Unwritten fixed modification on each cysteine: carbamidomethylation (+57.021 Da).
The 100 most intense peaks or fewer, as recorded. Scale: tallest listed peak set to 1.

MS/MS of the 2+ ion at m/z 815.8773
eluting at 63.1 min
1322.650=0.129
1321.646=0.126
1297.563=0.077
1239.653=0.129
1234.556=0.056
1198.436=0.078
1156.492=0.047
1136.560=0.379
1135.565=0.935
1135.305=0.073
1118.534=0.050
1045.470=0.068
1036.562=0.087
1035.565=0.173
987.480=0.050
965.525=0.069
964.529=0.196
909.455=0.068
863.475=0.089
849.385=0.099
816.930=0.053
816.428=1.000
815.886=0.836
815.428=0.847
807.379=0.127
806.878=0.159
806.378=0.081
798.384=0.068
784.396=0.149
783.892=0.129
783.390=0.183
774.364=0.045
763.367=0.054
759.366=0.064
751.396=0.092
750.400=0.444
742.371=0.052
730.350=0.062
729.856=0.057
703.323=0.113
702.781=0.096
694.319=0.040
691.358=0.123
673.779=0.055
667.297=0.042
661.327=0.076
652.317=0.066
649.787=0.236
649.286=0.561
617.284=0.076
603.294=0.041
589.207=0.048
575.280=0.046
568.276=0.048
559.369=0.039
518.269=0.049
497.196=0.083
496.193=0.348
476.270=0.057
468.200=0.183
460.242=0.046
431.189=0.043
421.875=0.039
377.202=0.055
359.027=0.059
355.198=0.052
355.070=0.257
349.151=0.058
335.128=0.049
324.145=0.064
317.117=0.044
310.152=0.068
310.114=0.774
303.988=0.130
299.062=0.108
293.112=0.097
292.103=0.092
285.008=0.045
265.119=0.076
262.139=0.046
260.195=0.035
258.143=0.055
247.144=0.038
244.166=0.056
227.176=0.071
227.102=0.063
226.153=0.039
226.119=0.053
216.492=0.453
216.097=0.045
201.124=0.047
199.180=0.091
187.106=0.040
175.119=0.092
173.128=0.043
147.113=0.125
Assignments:
mz,ion
147.113,y1 +K
377.202,y3 +TE
476.270,y4 +V
691.358,y6 +SQ
909.455,y8 +AF
1135.565,y10 +PE
568.276,y10(2+)
1321.646,y11 +W
661.327,y11(2+)
729.856,y12(2+) +H
310.114,b3 +DGH
496.193,b4 +W
258.143,y2-H2O
1118.534,y10-NH3
652.317,y11-H2O(2+)
292.103,b3-H2O
468.200,a4
806.878,precursor-H2O(2+)
497.196,b4 iso1
807.379,precursor-H2O(2+) iso1
1136.560,y10 iso1
1322.650,y11 iso1
What it could be:
1) DGHWPEAFSQVTEK | 0.99
Mods: none
Formula: C73H103N19O24
Precursor error: -1.4 ppm
Share of listed intensity explained: 31%
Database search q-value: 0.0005
From protein: Probable RNA-binding protein EIF1AD (EIF1AD, Q58CY2)
Location: 99-112
Species: Bos taurus

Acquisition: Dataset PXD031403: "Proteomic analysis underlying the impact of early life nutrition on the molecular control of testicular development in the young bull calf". Sample source (organism): Bos taurus. Sample details: material: testes parenchyma. The digesting enzyme was trypsin. Measured on Q Exactive (HCD).